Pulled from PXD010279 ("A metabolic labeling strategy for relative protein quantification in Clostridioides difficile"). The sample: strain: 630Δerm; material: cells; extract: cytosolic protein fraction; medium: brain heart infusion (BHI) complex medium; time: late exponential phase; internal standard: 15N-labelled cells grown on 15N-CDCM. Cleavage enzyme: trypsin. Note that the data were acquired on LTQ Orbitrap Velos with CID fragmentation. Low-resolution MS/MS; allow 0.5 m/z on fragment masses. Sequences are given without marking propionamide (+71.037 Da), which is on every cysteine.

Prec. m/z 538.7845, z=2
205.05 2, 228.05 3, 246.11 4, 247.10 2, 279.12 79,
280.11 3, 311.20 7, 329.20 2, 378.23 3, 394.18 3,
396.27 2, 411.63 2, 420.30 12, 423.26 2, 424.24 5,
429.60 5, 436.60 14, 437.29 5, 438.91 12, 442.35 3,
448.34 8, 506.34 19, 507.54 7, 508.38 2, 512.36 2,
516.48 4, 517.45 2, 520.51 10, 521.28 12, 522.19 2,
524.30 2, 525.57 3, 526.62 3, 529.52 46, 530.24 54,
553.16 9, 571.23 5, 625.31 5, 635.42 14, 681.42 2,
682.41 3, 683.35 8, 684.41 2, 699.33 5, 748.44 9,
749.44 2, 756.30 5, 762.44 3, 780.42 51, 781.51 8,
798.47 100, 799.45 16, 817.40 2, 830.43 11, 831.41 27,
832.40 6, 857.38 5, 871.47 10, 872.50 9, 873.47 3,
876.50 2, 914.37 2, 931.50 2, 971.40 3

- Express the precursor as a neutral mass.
  By the relation M = (m/z − 1.00728) × 2, M is 1075.554 Da.

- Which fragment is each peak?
  * 279.12 = y2
* 311.20 = b3-H2O
* 329.20 = b3
* 378.23 = y3
* 424.24 = b4-H2O
* 438.91 = y7(2+)
* 442.35 = b4
* 448.34 = b8(2+)
* 506.34 = y4
* 530.24 = p-H2O(2+)
* 571.23 = b5
* 635.42 = y5
* 681.42 = b6-H2O
* 682.41 = b6-NH3
* 699.33 = b6
* 748.44 = y6
* 749.44 = y6 isotope
* 780.42 = b7-H2O
* 781.51 = b7-H2O isotope
* 798.47 = b7
* 799.45 = b7 isotope

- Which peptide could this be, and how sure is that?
  EAQLEKVPY
Certainty: 99%